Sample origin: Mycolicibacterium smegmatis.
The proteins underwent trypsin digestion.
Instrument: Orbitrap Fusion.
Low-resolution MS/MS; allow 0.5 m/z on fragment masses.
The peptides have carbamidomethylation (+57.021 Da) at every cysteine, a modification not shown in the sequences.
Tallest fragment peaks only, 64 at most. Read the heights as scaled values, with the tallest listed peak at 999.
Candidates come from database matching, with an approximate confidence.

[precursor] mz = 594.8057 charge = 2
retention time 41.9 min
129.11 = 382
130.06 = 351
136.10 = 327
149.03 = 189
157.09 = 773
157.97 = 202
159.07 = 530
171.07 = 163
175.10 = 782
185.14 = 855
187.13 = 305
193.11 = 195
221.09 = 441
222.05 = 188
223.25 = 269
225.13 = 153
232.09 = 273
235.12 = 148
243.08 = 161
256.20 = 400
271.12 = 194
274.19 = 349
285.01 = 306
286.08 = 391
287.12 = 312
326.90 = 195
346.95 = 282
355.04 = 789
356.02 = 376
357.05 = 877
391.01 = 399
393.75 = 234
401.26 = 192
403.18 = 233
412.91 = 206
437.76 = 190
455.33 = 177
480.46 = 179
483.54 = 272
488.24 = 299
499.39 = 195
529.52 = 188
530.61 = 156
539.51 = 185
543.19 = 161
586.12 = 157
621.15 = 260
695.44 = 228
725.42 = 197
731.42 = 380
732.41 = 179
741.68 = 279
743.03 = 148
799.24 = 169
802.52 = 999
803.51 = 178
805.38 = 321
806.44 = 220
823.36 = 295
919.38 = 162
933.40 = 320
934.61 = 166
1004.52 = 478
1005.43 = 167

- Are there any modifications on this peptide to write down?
  No, there is none to report.

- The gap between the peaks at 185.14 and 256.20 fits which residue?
  A gap of 71.06 fits alanine (A), residue mass 71.04.

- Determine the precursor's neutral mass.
  From (m/z − 1.00728) × 2 we get 1187.597 Da.

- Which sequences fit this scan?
  LAAMAQDLAER, 0.99

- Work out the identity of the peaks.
  a2 or y1-H2O 157.09 | y1 175.10 | b2 185.14 | b3 256.20 | y4 488.24 | precursor-H2O^2 586.12 | y6 731.42 | y6 13C 732.41 | y7 802.52 | y7 13C 803.51 | y8 933.40 | y9 1004.52 | y9 13C 1005.43

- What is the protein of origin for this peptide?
  Transcriptional regulator (MSMEG_3741, A0QYQ2), residues 107 to 117; number of other genes with the same peptide: 1.